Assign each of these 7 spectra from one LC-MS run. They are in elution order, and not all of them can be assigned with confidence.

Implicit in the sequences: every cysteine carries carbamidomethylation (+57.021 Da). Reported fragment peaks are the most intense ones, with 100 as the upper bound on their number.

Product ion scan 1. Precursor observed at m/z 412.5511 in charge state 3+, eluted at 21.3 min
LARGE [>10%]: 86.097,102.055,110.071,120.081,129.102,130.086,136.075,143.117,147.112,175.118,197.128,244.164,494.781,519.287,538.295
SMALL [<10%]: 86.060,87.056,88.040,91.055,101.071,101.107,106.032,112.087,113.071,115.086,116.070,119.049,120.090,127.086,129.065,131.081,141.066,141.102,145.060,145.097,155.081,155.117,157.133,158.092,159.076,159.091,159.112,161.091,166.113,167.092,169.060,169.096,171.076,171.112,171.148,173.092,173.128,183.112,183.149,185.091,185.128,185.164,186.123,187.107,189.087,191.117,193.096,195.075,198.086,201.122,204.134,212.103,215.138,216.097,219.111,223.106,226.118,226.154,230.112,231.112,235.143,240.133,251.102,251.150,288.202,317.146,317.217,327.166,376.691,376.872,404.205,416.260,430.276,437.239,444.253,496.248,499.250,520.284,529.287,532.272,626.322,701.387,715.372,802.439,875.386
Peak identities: no ion series assigned
Candidates, best first: unknown

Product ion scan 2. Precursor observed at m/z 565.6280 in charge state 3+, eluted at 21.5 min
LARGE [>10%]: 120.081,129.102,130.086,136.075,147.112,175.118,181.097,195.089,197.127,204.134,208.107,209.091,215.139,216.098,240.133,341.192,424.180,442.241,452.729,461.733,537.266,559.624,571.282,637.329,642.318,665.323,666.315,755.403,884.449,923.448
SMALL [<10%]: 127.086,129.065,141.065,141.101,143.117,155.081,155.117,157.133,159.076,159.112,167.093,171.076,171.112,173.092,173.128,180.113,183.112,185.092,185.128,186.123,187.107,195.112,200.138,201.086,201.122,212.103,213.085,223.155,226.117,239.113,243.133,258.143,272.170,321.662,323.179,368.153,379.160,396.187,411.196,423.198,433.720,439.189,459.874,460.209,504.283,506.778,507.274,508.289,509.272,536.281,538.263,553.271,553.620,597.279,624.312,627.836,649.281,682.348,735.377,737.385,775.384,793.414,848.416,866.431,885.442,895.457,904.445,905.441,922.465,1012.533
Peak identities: no ion series assigned
Candidates, best first: not identified

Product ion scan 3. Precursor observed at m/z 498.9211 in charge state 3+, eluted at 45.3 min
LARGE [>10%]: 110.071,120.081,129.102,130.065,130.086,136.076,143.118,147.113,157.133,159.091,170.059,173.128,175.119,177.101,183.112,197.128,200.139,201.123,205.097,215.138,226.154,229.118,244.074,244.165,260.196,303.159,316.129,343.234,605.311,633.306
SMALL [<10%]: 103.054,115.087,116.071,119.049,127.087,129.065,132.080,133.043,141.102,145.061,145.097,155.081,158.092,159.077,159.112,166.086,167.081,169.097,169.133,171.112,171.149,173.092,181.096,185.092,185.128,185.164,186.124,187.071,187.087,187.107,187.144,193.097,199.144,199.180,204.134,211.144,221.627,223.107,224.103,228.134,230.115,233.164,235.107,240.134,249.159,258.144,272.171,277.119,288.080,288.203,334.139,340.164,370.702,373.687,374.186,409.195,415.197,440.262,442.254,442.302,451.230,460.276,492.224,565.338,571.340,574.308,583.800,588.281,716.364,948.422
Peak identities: no ion series assigned
Candidates, best first: unidentified

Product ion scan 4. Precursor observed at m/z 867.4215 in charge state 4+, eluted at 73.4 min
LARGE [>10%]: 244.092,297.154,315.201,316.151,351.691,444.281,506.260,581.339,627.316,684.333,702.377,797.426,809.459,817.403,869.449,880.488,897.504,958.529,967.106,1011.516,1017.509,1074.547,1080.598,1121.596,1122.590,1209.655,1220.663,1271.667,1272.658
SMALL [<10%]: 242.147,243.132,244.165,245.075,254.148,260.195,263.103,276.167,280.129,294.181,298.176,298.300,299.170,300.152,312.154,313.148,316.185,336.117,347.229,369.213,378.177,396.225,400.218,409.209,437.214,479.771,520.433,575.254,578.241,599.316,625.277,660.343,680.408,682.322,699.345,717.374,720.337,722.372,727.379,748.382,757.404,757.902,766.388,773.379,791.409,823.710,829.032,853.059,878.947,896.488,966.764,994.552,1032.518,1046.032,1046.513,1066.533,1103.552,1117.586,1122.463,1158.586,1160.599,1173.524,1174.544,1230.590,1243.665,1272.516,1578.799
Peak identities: no ion series assigned
Candidates, best first: unassigned

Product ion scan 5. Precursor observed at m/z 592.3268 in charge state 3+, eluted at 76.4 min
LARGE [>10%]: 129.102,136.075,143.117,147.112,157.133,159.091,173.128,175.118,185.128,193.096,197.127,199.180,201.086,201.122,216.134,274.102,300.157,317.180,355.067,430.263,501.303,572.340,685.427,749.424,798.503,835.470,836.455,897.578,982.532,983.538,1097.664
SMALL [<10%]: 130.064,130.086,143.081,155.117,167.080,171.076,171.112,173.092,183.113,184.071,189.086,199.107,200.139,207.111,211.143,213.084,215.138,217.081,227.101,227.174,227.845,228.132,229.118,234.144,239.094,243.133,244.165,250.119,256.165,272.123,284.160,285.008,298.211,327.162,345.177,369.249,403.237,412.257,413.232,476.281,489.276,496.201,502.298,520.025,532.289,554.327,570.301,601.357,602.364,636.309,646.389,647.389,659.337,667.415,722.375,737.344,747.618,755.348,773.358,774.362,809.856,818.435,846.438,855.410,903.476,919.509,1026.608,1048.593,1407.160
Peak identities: no ion series assigned
Candidates, best first: unassigned

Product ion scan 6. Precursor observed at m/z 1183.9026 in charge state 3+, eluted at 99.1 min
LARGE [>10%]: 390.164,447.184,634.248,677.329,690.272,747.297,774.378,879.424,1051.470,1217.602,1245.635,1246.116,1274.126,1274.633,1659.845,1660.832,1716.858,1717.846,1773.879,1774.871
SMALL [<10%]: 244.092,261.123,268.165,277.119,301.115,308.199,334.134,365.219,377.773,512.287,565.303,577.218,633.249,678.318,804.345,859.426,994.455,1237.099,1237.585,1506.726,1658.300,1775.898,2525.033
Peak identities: no ion series assigned
Candidates, best first: unidentified

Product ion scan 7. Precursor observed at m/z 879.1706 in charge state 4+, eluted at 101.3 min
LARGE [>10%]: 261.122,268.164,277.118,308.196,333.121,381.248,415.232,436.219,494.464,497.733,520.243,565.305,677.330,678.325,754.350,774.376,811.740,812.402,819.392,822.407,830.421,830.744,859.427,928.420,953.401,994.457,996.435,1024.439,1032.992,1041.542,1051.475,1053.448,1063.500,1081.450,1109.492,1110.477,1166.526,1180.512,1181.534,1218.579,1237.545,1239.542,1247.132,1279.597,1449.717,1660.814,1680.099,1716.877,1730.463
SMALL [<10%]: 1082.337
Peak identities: no ion series assigned
Candidates, best first: unknown

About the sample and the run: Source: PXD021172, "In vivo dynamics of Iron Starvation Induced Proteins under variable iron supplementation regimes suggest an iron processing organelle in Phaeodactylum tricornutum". The sample was obtained from Phaeodactylum tricornutum. Sample details: material: cells. The sample was digested using trypsin. Spectrometer: Q Exactive Plus.